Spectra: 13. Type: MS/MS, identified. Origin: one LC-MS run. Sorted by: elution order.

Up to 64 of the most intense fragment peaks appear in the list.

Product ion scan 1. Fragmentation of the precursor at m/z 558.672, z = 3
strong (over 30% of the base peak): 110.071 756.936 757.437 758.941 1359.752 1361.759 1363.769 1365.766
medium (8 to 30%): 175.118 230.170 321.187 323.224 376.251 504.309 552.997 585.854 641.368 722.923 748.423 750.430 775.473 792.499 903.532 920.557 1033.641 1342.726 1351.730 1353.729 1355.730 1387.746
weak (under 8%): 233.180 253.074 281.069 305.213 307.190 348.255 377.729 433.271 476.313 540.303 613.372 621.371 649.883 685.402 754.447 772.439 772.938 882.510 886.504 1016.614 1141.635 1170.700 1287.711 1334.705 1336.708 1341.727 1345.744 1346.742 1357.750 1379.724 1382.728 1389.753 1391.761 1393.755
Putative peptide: [+304.2071]-AGAHLQGGAK[+304.2071]R (secure, 99%)
Mods: a TMTpro tag on the N-terminus and a TMTpro tag on K10
Ion assignments: imm H 110.071, y1 175.118, whole tag 305.213, b4^2 321.187, a1 348.255, b1 376.251, b5^2 377.729, b2 433.271, a3 476.313, b3 504.309, precursor-NH3^3 552.997, y8^2 585.854, a4 613.372, y9^2 621.371, b4 641.368, y10^2 649.883, b5 754.447, y5-NH3 775.473, y5 792.499, b6 882.510, y6-NH3 903.532, y6 920.557, y7-NH3 1016.614, y7 1033.641, y8 1170.700

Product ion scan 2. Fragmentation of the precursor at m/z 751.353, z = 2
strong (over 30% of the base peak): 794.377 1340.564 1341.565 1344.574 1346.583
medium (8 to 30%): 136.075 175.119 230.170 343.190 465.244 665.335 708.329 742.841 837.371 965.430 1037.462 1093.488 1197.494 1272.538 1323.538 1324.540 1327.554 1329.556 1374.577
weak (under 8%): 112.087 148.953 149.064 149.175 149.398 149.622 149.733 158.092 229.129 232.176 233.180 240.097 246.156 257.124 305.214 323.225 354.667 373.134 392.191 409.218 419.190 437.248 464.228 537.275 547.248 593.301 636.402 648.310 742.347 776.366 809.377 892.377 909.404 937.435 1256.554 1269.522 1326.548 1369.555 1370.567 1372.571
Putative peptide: [+304.2071]-C[+57.0215]QDEQQYAR (secure, 99%)
Mods: a TMTpro tag on the N-terminus and carbamidomethylation on C1
Ion assignments: imm R-NH3 112.087, imm Y 136.075, y1-NH3 158.092, y1 175.119, y2-NH3 229.129, y2 246.156, whole tag 305.214, int(QDE) 373.134, y3-NH3 392.191, y3 409.218, a1 437.248, b1 465.244, y4 537.275, b2 593.301, y5-NH3 648.310, y5 665.335, b3 708.329, precursor-H2O^2 742.347, precursor-NH3^2 742.841, y6-H2O 776.366, y6 794.377, a4 809.377, b4 837.371, y7-NH3 892.377, y7 909.404, a5 937.435, b5 965.430, y8 1037.462, b6 1093.488, b7 1256.554

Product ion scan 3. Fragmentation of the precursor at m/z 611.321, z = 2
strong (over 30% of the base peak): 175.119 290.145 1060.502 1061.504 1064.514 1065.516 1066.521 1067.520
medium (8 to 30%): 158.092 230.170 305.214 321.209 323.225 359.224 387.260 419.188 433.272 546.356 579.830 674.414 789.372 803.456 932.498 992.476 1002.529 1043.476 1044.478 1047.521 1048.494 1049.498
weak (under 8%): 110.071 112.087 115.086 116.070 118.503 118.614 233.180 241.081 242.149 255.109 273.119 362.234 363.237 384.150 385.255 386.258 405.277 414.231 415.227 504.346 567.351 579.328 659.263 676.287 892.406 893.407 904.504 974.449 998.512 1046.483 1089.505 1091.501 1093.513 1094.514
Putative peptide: [+304.2071]-QLQEEDR (secure, 99%)
Mods: a TMTpro tag on the N-terminus
Ion assignments: imm R-NH3 112.087, y1-NH3 158.092, y1 175.119, y2-NH3 273.119, y2 290.145, whole tag 305.214, a1 405.277, y3 419.188, b1 433.272, b2 546.356, y5-NH3 659.263, b3 674.414, y5 676.287, y6 789.372, b4 803.456, a5 904.504, b5 932.498, b6 1047.521

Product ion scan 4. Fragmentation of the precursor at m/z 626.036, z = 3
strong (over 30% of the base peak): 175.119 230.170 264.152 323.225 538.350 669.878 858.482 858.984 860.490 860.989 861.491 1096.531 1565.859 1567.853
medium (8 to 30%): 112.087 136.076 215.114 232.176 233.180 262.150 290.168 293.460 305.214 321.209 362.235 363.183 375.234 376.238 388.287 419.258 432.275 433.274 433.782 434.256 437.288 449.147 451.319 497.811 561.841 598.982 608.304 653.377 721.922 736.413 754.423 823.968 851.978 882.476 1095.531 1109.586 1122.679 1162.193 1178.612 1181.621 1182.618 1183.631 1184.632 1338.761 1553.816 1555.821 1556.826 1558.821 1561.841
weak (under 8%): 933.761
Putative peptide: [+304.2071]-EQK[+304.2071]QESSK[+304.2071] (probable, 95%)
Mods: a TMTpro tag on the N-terminus, a TMTpro tag on K3 and a TMTpro tag on K8
Ion assignments: whole tag 305.214, b1 434.256, y1 451.319, b3^2 497.811, y2 538.350, b4^2 561.841, b6^2 669.878, y7^2 721.922, y4-H2O 736.413, y4 754.423, y5 882.476, b4 1122.679

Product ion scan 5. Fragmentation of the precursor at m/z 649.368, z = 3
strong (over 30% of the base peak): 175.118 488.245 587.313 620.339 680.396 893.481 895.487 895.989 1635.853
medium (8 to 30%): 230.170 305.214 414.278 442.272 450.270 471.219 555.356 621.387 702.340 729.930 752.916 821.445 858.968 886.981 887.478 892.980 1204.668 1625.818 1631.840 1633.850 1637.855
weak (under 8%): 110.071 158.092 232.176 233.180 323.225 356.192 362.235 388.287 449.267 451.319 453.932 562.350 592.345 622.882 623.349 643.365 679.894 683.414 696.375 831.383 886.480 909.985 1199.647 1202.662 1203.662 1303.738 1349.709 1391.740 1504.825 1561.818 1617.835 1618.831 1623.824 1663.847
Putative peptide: [+304.2071]-HIQK[+304.2071]EDVPSER (secure, 99%)
Mods: a TMTpro tag on the N-terminus and a TMTpro tag on K4
Ion assignments: imm H 110.071, y1-NH3 158.092, y1 175.118, whole tag 305.214, a1 414.278, b1 442.272, y4-NH3 471.219, y4 488.245, b2 555.356, y5 587.313, b5^2 622.882, precursor-H2O^3 643.365, b6^2 680.396, b3 683.414, y9^2 696.375, y6 702.340, b7^2 729.930, y10^2 752.916, y7 831.383, y9 1391.740, y10 1504.825

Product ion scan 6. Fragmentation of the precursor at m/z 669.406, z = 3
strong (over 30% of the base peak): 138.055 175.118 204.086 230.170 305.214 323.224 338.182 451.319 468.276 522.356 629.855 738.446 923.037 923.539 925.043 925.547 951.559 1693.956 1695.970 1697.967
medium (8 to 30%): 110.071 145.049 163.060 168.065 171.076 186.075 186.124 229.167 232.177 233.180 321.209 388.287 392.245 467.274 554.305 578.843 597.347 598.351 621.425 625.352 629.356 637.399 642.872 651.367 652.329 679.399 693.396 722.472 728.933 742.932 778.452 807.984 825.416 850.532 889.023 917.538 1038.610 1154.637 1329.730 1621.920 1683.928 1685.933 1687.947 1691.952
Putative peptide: [+304.2071]-SGSK[+304.2071]STQTVAK[+304.2071] (secure, 99%)
Mods: a TMTpro tag on the N-terminus, a TMTpro tag on K4 and a TMTpro tag on K11
Ion assignments: whole tag 305.214, b1 392.245, y1 451.319, y2 522.356, b6^2 578.843, y3 621.425, b7^2 642.872, b8^2 693.396, y4 722.472, b9^2 742.932, b10^2 778.452, y10^2 807.984, y5 850.532, y7 1038.610

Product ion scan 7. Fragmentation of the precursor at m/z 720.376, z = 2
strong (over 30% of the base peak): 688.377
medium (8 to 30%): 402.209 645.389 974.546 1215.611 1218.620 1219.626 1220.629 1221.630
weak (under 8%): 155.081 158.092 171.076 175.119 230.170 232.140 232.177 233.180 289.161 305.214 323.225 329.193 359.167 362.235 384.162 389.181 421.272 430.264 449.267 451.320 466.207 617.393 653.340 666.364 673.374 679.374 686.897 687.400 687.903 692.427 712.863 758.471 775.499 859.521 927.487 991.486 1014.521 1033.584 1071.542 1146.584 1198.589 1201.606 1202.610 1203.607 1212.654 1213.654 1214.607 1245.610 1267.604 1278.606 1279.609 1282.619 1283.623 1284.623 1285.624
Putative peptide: [+304.2071]-GSPVLTDSM[+15.9949]GR (probable, 90%)
Mods: a TMTpro tag on the N-terminus and oxidation on M9
Ion assignments: y1-NH3 158.092, y1 175.119, y2 232.140, whole tag 305.214, b1 362.235, y7-H2O^2 389.181, y4-CH4SO 402.209, a2 421.272, b2 449.267, y4 466.207, a4 617.393, b4 645.389, precursor-CH4SO^2 688.377, b5 758.471, b6 859.521, y9-CH4SO 927.487, b7 974.546, y9 991.486, y10-CH4SO 1014.521

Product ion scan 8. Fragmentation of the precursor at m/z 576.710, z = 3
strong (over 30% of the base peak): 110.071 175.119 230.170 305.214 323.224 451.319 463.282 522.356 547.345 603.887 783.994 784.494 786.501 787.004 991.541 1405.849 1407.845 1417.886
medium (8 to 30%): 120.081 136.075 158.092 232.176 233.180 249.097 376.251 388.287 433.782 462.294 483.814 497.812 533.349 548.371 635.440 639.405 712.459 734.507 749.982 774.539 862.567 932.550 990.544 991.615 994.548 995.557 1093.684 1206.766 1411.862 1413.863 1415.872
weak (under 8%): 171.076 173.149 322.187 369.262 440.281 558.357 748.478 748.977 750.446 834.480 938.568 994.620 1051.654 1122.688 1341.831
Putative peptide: [+304.2071]-K[+304.2071]EGAVLAK[+304.2071] (secure, 99%)
Mods: a TMTpro tag on the N-terminus, a TMTpro tag on K1 and a TMTpro tag on K8
Ion assignments: whole tag 305.214, b1^2 369.262, b2^2 433.782, y1 451.319, b3^2 462.294, b4^2 497.812, y2 522.356, b5^2 547.345, b6^2 603.887, y3 635.440, b7^2 639.405, y4 734.507, y6 862.567, y7 991.615, b4 994.620, b5 1093.684, b6 1206.766

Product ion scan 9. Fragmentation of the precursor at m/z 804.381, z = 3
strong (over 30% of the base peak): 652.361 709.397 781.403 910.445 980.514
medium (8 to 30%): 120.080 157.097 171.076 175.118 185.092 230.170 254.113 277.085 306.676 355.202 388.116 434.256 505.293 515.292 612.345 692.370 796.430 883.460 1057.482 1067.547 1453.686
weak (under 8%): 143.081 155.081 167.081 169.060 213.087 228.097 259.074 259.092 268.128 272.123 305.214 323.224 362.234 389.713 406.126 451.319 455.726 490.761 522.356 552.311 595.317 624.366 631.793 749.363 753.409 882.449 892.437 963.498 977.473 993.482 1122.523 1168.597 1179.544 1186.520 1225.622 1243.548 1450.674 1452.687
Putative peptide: [+304.2071]-EAFEEM[+15.9949]EGTSPSSPPPSGVR (secure, 99%)
Mods: a TMTpro tag on the N-terminus and oxidation on M6
Ion assignments: imm F 120.080, int(GV) 157.097, int(SP-H2O) 167.081, y1 175.118, int(SP) 185.092, int(SPS-H2O) 254.113, int(EM[+15.9949]-H2O) 259.074, int(EE) 259.092, int(SPS) 272.123, int(EM[+15.9949]) 277.085, whole tag 305.214, y6^2 306.676, y7^2 355.202, int(EEM[+15.9949]-H2O) 388.116, y8-H2O^2 389.713, int(EEM[+15.9949]) 406.126, b1 434.256, y10^2 490.761, b2 505.293, y5 515.292, y6-NH3 595.317, y6 612.345, a3 624.366, b3 652.361, y7-NH3 692.370, y7 709.397, a4 753.409, b4 781.403, y8 796.430, a5 882.449, y9 883.460, b5-H2O 892.437, b5 910.445, y10 980.514, b6-CH4SO 993.482, b6 1057.482, y11 1067.547, b7-CH4SO 1122.523, y12 1168.597, b8-CH4SO 1179.544, b7 1186.520, y13 1225.622, b8 1243.548

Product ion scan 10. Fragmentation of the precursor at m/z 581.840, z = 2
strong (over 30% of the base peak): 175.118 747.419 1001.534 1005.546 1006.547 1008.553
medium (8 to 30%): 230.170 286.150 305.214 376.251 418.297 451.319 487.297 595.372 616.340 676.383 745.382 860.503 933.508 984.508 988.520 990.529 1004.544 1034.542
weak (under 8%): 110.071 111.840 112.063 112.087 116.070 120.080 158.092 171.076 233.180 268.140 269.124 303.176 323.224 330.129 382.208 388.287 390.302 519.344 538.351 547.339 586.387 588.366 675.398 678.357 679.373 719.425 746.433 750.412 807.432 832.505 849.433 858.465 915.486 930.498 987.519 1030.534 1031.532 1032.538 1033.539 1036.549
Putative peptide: [+304.2071]-LEEALQR (secure, 98%)
Mods: a TMTpro tag on the N-terminus
Ion assignments: imm R-NH3 112.087, y1-NH3 158.092, y1 175.118, y2-NH3 286.150, y2 303.176, whole tag 305.214, int(EEA) 330.129, a1 390.302, b1 418.297, y4 487.297, a2 519.344, b2 547.339, y5 616.340, b3 676.383, a4 719.425, y6 745.382, b4 747.419, a5 832.505, b5 860.503

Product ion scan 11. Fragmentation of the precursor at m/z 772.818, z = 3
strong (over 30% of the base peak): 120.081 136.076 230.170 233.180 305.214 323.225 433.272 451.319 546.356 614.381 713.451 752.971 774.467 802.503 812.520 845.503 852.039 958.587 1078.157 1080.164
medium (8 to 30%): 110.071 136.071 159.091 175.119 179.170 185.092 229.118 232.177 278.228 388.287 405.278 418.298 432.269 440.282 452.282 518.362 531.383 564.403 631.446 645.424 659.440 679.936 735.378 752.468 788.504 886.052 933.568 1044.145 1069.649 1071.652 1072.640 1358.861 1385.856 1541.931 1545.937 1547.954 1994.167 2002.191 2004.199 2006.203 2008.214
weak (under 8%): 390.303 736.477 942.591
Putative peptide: [+304.2071]-QIIDAINK[+304.2071]VVYK[+304.2071] (secure, 99%)
Mods: a TMTpro tag on the N-terminus, a TMTpro tag on K8 and a TMTpro tag on K12
Ion assignments: imm Y 136.076, int(ID) 229.118, whole tag 305.214, a1 405.278, b1 433.272, y1 451.319, a2 518.362, b2 546.356, y2 614.381, a3 631.446, b3 659.440, y6^2 679.936, y3 713.451, y7^2 736.477, b8^2 752.971, b4 774.467, b9^2 802.503, y4 812.520, b5 845.503, b10^2 852.039, y10^2 886.052, b11^2 933.568, y11^2 942.591, b6 958.587, b7 1072.640, y6 1358.861

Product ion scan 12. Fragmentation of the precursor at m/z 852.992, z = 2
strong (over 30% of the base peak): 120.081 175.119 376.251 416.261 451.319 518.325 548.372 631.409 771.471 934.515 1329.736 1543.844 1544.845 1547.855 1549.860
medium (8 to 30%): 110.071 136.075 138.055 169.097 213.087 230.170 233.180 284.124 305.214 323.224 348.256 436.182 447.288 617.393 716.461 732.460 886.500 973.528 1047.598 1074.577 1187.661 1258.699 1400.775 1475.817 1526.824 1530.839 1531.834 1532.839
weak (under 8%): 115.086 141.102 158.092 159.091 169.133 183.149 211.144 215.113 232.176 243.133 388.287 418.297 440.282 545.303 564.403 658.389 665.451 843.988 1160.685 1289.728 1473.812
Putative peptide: [+304.2071]-AAAITSDILEALGR (secure, 99%)
Mods: a TMTpro tag on the N-terminus
Ion assignments: y1-NH3 158.092, y1 175.119, y2-NH3 215.113, int(LE) 243.133, whole tag 305.214, a1 348.256, b1 376.251, y4 416.261, b2 447.288, b3 518.325, y5 545.303, b4 631.409, y6 658.389, b5 732.460, y7 771.471, precursor-H2O^2 843.988, y8 886.500, b7 934.515, y9 973.528, b8 1047.598, y10 1074.577, b9 1160.685, y11 1187.661, y12 1258.699, b10 1289.728, y13 1329.736

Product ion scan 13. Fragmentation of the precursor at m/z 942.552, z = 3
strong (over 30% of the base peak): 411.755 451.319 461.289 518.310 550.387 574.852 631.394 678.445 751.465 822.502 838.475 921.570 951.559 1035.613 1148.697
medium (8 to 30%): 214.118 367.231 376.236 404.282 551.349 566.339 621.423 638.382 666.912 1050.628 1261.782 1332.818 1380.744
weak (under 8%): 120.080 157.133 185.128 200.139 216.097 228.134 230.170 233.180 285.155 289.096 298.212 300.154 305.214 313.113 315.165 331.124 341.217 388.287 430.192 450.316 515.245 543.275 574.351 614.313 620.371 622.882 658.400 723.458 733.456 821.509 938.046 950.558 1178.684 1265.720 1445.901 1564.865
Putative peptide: [+304.2071]-VFSLAVNLIAIDSQVLC[+57.0215]GAVK[+304.2071] (secure, 99%)
Mods: a TMTpro tag on the N-terminus, carbamidomethylation on C17 and a TMTpro tag on K21
Ion assignments: imm F 120.080, int(LA-CO) 157.133, int(LA) 185.128, int(NL-CO) 200.139, int(VN) 214.118, int(SQ) 216.097, int(NL) 228.134, int(AVN) 285.155, int(C[+57.0215]GA) 289.096, int(LIA) 298.212, int(AID) 300.154, whole tag 305.214, int(DSQ-H2O) 313.113, int(SQV) 315.165, int(DSQ) 331.124, int(NLI) 341.217, b1 404.282, int(DSQV) 430.192, y1 451.319, y2 550.387, b2 551.349, b3-H2O 620.371, y3 621.423, b3 638.382, y4 678.445, b4-H2O 733.456, b4 751.465, b5 822.502, y5 838.475, b6 921.570, y6 951.559, b7 1035.613, y7 1050.628, b8 1148.697, y8 1178.684, b9 1261.782, y9 1265.720, b10 1332.818, y10 1380.744, b11 1445.901, y12 1564.865

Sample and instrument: The biological material was derived from Homo sapiens. For digestion, trypsin was used. Instrument and fragmentation method: Orbitrap Exploris 480, HCD.